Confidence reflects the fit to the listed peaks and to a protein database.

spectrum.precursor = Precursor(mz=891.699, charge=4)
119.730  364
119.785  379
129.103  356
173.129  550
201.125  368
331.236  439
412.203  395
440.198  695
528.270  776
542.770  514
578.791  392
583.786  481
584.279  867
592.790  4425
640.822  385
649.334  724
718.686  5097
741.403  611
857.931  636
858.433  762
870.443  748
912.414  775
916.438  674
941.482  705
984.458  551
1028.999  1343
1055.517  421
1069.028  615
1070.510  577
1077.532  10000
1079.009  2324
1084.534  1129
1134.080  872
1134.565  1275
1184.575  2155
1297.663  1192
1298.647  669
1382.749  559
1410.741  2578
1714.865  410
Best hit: TVNNRGVEANEILPPNMPGYKANPAGYSYDLAK
Confidence: 90%
Not ruled out: none in contention
Elemental formula: C157H243N43O50S
Protein match: Periplasmic oligopeptide-binding protein (DEACI_1014, A0A8S0WWL1)
Protein's organism: Acididesulfobacillus acetoxydans
Observed mass: 3562.767 Da
Order taken from the database: T1-V2, N3-V7, P15-M17, P18-N23, P24-A25, G26-D30, L31-K33
Marked peaks: 129.103: y1-H2O; 173.129: a2; 201.125: b2; 331.236: y3; 440.198: int PPNM; 528.270: b10++; 542.770: y10++; 583.786: b11-H2O++; 584.279: b11-NH3++; 592.790: b11++; 640.822: b12-NH3++; 649.334: b12++; 718.686: y20+++; 741.403: b7; 857.931: y16++; 858.433: y16++ 13C; 870.443: b8; 916.438: y8; 941.482: b9; 1028.999: y19++; 1055.517: b10; 1069.028: y20-NH3++; 1077.532: y20++; 1084.534: y10; 1134.080: y21++; 1184.575: b11; 1297.663: b12; 1382.749: a13; 1410.741: b13; 1714.865: y16

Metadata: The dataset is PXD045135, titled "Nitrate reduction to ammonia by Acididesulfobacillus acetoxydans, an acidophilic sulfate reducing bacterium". The sample was sourced from Acididesulfobacillus acetoxydans. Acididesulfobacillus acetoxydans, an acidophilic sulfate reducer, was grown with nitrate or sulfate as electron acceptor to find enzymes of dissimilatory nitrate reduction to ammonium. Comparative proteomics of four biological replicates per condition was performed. Recorded for this sample: strain: DSM 29876; material: cells; medium: anoxic basal medium with glycerol and yeast extract; time: mid-exponential phase; treatment: sulfate as electron acceptor (20 mM sulfate). Proteolysis: trypsin. Instrument: Orbitrap Exploris 480 (fragmentation by HCD).